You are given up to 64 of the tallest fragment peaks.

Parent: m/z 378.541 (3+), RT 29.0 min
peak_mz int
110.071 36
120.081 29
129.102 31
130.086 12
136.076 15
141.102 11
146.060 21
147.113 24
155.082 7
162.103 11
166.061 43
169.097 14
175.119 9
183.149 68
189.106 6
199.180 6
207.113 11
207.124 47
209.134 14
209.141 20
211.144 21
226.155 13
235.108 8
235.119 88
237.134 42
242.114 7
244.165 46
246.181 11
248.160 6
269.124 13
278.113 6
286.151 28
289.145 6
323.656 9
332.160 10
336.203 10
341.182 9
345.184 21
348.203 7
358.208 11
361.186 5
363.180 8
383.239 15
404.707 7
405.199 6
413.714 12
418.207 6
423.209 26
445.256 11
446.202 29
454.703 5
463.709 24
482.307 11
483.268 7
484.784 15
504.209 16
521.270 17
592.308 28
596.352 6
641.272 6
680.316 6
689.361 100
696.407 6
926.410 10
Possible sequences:
* PIPHPAYNPK (0.99)
PTMs: none; Elemental formula: C54H80N14O13; Neutral mass: 1132.601 Da; Residues whose order the peaks leave open: P1-I2
Marked peaks: 689.361 is y_6, 183.149 is a_2, 244.165 is y_2, 110.071 is immonium H, 129.102 is y_1-H2O, 446.202 is internal-PAYN, 592.308 is y_5, 147.113 is y_1, 211.144 is b_2, 345.184 is y_6++, 521.270 is y_4, 136.076 is immonium Y, 226.155 is y_2-H2O, 130.086 is y_1-NH3, 413.714 is y_7++, 445.256 is b_4, 358.208 is y_3, 332.160 is internal-PAY, 341.182 is y_3-NH3, 348.203 is internal-IPH, 405.199 is y_7-NH3++, 680.316 is internal-PHPAYN

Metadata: Biological source: Homo sapiens. Sample conditions: clinical group: histologically normal; time: adult; material: natural killer cells; extract: SDS-PAGE gel protein fractionation; method: gel fractionation, LTQ Orbitrap Elite; fraction: 17. For digestion, trypsin was used. MS/MS fragmentation: HCD.